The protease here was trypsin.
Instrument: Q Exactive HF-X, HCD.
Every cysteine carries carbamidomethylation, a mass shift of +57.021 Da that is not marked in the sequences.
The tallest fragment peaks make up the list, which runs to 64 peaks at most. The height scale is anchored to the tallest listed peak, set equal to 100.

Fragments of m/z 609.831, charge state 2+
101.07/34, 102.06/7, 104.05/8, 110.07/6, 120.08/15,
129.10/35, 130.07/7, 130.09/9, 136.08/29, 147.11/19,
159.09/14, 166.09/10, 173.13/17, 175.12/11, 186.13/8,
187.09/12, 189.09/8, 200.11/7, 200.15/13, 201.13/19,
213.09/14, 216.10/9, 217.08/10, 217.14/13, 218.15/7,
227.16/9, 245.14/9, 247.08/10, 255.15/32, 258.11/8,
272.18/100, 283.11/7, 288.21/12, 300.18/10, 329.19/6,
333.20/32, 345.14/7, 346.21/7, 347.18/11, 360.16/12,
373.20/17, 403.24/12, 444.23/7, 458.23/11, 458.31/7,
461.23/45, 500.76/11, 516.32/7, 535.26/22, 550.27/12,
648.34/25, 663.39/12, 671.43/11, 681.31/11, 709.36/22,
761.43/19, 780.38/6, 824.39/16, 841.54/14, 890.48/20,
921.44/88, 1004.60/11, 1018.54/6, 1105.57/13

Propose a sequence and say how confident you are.
LSQEILSDWK - 99%

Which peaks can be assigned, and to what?
y1 (147.11); y2 (333.20); y4 (535.26); y5 (648.34); y6 (761.43); y7 (890.48); y8 (1018.54); y9 (1105.57); b2 (201.13); b3 (329.19); b4 (458.23); y1-H2O (129.10); y1-NH3 (130.09); y8-H2O²⁺ (500.76); a2 (173.13); int. SQE (345.14); imm Q (101.07); imm E (102.06); imm W (159.09)